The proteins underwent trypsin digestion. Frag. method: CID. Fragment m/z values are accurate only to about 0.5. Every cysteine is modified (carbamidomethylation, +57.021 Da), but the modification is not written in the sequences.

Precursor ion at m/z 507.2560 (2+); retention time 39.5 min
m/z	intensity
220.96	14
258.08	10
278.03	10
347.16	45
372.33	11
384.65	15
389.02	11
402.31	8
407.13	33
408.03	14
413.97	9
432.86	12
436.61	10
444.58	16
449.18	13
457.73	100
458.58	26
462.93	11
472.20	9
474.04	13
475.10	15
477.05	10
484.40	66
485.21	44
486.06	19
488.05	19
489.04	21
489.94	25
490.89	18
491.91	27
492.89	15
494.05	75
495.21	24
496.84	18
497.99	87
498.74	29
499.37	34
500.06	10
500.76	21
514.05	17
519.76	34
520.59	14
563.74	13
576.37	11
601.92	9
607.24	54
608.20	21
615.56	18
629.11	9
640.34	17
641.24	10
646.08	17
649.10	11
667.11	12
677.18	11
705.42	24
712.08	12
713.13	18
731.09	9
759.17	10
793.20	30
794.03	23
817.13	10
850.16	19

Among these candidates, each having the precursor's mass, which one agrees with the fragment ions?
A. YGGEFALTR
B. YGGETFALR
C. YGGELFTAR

C, which is YGGELFTAR.

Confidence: very strong
Annotated peaks:
ion	m/z
b2	220.96
b3	278.03
y3	347.16
b4-H2O	389.02
b4	407.13
y4	494.05
y4 13C	495.21
precursor-H2O(2+)	497.99
y5	607.24
y5 13C	608.20
b6-H2O	649.10
b6	667.11
y7	793.20
y8	850.16